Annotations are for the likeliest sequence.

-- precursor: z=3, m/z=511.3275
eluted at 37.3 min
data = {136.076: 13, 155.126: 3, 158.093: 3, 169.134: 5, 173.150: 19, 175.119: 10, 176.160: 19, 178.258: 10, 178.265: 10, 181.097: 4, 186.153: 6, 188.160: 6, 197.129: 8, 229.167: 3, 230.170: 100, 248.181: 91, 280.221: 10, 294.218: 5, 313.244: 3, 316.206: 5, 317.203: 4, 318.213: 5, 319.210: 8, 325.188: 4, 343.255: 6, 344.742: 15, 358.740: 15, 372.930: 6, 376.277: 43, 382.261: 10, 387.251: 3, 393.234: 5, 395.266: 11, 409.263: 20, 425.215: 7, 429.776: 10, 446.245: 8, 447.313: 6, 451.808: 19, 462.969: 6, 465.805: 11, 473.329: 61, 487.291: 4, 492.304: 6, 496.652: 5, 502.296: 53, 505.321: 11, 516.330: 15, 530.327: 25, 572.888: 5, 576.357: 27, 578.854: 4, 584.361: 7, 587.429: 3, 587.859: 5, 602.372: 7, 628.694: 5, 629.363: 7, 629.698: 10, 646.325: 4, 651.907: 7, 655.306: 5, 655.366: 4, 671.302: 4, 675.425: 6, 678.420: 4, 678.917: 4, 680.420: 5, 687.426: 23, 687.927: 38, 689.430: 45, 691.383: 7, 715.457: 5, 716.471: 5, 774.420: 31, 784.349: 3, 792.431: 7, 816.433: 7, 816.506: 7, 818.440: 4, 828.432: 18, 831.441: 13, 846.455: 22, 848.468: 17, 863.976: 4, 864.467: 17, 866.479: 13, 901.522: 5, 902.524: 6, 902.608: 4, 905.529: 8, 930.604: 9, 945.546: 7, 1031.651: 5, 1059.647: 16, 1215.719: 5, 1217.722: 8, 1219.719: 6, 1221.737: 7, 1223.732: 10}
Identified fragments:
cleaved tag	230.17
y2	473.33
y1	376.28
b5^2	530.33
b3^2	409.26
b5	1059.65
b2^2	358.74
precursor-H2O^3	505.32
b4^2	465.81
b4	930.60
y3	602.37
y5	816.51
y3-H2O	584.36
y6	945.55
b2	716.47
a5	1031.65
b1^2	294.22
y4	715.46
a4	902.61
b6^2	578.85
b1	587.43
Best hit: (+229.16)-K(+229.16)ETLEPK(+229.16)
How sure: 99%
Chemical formula: C61[13C]12H125N12[15N]3O19
Precursor error: +1.1 ppm
Backbone bonds with an ion: 6 of 6
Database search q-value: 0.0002
Neutral mass: 1530.961 Da

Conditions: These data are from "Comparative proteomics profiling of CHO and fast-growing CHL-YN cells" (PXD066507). The sample analysed here came from Cricetulus griseus. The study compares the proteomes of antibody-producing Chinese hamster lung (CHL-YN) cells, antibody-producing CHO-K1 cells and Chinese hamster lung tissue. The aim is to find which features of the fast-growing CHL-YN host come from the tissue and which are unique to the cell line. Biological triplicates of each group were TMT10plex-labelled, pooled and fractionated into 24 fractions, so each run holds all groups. Sample details: tmt channels: CHO-K1-IgG cells, CHL-YN-IgG cells, lung tissue (triplicates); fraction: 12. Digestion was done with trypsin. Recorded with HCD fragmentation (instrument: Orbitrap Fusion Lumos).